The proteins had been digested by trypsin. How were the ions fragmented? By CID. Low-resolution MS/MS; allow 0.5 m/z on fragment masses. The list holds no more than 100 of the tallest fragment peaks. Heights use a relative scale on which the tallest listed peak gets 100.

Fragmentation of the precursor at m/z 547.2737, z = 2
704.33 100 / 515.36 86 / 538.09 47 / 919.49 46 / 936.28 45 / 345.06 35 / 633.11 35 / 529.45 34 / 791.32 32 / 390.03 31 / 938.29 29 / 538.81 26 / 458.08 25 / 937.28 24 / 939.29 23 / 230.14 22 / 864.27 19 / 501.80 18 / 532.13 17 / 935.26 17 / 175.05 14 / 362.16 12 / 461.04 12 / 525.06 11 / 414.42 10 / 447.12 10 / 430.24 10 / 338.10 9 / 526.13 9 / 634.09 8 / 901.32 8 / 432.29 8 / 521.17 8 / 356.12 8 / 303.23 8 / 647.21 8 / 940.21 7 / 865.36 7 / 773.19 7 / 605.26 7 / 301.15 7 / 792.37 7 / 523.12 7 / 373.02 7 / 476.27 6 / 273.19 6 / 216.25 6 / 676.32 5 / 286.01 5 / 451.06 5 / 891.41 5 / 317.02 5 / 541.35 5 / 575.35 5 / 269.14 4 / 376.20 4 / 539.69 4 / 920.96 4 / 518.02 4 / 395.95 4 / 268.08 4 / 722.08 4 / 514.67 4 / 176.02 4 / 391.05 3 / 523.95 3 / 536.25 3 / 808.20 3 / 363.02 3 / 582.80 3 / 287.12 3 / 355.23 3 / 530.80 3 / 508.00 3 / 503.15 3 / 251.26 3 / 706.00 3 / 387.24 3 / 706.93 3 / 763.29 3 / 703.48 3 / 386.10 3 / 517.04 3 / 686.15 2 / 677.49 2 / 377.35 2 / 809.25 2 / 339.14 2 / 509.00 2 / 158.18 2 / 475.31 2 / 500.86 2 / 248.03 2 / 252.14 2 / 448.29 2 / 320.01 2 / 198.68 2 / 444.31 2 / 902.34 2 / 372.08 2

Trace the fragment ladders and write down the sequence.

A neutral mass of 1092.533 Da follows from the precursor at m/z 547.2737 with charge 2+.

The y ladder begins at 19.018 (water plus a proton) and is read from the C-terminus:
y1 175.05: +156.03 = R
y2 303.23: +128.18 = Q
y4 461.04: +157.81 = tentatively A + S, or G + T, order unknown
y5 647.21: +186.17 = W
y6 704.33: +57.12 = G
Gap from the last y ion to MH+: 389.21 = C(+57.02) with the terminal +229.16

From the N-terminus, the b series, with one proton (1.007) as its origin:
b2 447.12: +446.11 = tentatively C(+57.02) + G, after taking off the terminal +229.16, order unknown
b3 633.11: +185.99 = W
b5 791.32: +158.21 = tentatively A + S, or G + T, order unknown
b6 919.49: +128.17 = Q
Gap between the last b ion and the whole peptide (MH+, less water): 156.04 = R

Result: (+229.16)-C(+57.02)GW(158.21 Da)QR, incomplete where a mass is shown.

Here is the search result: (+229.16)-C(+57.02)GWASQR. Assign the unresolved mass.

158.21 = AS (calculated 158.069)
Whole peptide: calculated 1092.534 Da, measured 1092.533.

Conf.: near certain, 98%
Peak labels:
- 175.05: y1
- 303.23: y2
- 362.16: a1
- 390.03: y3 or b1
- 447.12: b2
- 448.29: b2 13C
- 461.04: y4
- 538.09: precursor-18^2+
- 605.26: a3
- 633.11: b3
- 634.09: b3 13C
- 647.21: y5
- 704.33: y6
- 791.32: b5
- 792.37: b5 13C
- 901.32: b6-18
- 919.49: b6